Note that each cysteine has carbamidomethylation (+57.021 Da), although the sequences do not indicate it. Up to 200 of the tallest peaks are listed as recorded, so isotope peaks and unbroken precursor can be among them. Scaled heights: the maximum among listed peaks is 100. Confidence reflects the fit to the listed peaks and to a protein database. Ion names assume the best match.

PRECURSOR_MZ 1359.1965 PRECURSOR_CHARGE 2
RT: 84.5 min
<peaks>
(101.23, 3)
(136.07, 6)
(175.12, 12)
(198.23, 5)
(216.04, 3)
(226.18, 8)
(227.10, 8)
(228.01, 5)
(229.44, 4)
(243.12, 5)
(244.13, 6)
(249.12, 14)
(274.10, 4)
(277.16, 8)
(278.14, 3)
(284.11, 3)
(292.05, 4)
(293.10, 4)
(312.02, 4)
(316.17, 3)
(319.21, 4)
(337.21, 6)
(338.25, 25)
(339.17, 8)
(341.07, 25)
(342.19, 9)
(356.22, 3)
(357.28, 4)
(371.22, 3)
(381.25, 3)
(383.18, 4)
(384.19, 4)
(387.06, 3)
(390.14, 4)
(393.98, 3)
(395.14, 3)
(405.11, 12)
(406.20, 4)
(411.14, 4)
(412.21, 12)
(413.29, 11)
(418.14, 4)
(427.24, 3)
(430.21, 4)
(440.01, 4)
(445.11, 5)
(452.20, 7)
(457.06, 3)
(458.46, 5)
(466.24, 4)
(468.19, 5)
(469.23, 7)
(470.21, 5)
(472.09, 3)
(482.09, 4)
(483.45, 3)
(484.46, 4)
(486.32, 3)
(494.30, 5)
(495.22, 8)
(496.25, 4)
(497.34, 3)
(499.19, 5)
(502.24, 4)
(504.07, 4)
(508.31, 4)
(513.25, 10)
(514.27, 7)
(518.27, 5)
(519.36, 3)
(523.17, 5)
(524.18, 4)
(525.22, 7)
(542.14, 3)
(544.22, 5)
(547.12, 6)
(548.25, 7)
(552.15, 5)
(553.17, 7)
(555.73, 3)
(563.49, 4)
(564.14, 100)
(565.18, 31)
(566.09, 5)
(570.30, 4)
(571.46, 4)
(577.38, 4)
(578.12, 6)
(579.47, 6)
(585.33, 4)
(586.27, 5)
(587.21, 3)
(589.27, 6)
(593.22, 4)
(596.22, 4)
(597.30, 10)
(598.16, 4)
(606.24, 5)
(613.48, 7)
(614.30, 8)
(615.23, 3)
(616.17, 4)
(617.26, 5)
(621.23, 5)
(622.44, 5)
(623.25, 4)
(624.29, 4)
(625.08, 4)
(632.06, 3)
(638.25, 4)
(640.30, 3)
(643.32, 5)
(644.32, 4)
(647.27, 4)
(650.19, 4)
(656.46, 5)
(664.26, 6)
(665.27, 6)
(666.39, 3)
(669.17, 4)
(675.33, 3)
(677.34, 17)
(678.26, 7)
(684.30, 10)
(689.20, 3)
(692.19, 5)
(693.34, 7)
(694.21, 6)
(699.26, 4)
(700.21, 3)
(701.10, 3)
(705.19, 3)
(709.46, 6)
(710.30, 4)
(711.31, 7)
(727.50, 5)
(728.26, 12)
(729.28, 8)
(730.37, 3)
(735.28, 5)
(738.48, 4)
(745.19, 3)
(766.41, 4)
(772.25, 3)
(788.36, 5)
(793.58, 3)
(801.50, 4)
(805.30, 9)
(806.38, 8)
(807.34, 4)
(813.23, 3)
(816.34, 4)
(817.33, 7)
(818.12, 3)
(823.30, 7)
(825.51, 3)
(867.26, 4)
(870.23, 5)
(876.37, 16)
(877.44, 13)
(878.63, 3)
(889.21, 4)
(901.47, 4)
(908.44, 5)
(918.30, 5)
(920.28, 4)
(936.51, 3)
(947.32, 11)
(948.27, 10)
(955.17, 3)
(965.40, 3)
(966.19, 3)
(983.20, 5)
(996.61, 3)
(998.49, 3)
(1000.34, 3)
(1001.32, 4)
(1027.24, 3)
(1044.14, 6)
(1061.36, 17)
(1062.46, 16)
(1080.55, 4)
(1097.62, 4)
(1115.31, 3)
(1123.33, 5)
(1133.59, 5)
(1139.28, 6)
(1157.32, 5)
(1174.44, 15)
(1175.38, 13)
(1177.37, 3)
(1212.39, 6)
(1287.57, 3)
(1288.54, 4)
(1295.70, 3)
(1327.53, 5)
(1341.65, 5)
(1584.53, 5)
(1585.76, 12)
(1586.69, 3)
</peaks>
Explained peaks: 175.12 y1 +R, 338.25 y2 +Y, 564.14 y4 +PE, 677.34 y5 +I, 805.30 y6 +Q, 876.37 y7 +A, 947.32 y8 +A, 1061.36 y9 +N, 1174.44 y10 +L, 1287.57 y11 +I, 277.16 b2 +LY, 405.11 b3 +Q, 502.24 b4 +P, 817.33 b7 +Q[Deamidated]DA, 918.30 b8 +T, 387.06 b3-H2O, 614.30 b5-NH3, 728.26 b6-H2O, 1001.32 b9-H2O, 1115.31 b10-H2O, 249.12 a2, 406.20 b3 isotope, 565.18 y4 isotope, 615.23 b5-NH3 isotope, 678.26 y5 isotope, 1175.38 y10 isotope
Candidate peptides:
1. LYQPQ[Deamidated]DATTNPSLILNAAQIPEYR (favoured, 80%)
2. LYQ[Deamidated]PQDATTNPSLILNAAQIPEYR (outside chance, 5%)
Same sequence; the site is what is uncertain.

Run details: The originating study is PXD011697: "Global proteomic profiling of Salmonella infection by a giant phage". This sample is of Salmonella phage SPN3US origin. Sample details: material: cells; medium: M9CA medium with glucose. Protein cleavage by trypsin. The instrument in this experiment was Orbitrap Fusion Lumos. MS2 resolution: low (0.5 m/z tolerance).